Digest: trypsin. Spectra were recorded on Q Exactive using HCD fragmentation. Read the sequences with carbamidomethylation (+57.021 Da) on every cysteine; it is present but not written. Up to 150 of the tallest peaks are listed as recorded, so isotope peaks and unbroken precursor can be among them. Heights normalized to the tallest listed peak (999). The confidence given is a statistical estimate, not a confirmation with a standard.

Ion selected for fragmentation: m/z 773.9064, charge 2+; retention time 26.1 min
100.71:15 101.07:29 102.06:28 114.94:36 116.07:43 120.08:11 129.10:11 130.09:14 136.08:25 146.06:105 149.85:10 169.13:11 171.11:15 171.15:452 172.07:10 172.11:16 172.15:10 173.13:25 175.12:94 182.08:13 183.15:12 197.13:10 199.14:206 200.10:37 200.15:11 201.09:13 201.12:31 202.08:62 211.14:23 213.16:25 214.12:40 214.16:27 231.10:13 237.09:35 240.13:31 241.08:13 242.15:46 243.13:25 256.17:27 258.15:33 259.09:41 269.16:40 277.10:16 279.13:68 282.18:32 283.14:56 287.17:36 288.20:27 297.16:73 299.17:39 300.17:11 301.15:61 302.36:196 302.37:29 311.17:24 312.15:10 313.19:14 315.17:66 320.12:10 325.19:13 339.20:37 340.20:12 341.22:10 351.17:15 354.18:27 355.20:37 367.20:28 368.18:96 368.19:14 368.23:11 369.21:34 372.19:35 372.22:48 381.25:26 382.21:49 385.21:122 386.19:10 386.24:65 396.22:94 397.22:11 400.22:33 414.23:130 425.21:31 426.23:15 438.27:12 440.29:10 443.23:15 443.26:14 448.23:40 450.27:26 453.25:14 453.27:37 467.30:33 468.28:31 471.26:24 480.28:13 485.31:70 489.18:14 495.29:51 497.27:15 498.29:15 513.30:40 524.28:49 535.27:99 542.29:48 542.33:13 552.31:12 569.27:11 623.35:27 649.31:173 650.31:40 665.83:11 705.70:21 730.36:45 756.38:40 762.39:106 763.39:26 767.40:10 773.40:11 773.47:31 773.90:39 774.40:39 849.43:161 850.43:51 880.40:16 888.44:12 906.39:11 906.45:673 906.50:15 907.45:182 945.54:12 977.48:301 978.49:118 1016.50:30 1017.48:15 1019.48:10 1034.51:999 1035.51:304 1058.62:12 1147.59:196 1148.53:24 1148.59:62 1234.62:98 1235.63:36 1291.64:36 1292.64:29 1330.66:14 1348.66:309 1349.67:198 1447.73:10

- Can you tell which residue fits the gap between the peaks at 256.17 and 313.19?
  The spacing of 57.02 matches glycine (G), whose residue mass is 57.02.

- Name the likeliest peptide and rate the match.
  - VVGGSLGAGSINSCIR [99%]

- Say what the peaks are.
  171.11 internal-LG, 171.15 a2, 172.15 a2 13C, 173.13 internal-SL-CO, 175.12 y1, 199.14 b2, 200.15 b2 13C, 201.12 internal-SL, 202.08 internal-NS, 214.12 internal-VGG, 240.13 internal-GSL-H2O, 242.15 internal-LGA, 256.17 b3, 258.15 internal-GSL, 288.20 y2, 297.16 internal-SIN-H2O, 299.17 internal-LGAG, 300.17 internal-LGAG 13C, 301.15 internal-VGGS, 313.19 b4, 315.17 internal-SIN, 372.19 internal-GSIN, 372.22 a5, 382.21 b5-H2O, 400.22 b5, 448.23 y3, 485.31 a6, 495.29 b6-H2O, 513.30 b6, 535.27 y4, 552.31 b7-H2O, 623.35 b8-H2O, 649.31 y5, 650.31 y5 13C, 665.83 y14-H2O^2, 762.39 y6, 763.39 y6 13C, 767.40 b10-H2O, 773.90 prec^2, 774.40 prec^2 13C, 849.43 y7, 850.43 y7 13C, 888.44 y8-H2O, 906.45 y8, 907.45 y8 13C, 977.48 y9, 978.49 y9 13C, 1016.50 y10-H2O, 1017.48 y10-NH3, 1034.51 y10, 1035.51 y10 13C, 1147.59 y11, 1148.59 y11 13C, 1234.62 y12, 1235.63 y12 13C, 1291.64 y13, 1292.64 y13 13C, 1330.66 y14-H2O, 1348.66 y14, 1349.67 y14 13C, 1447.73 y15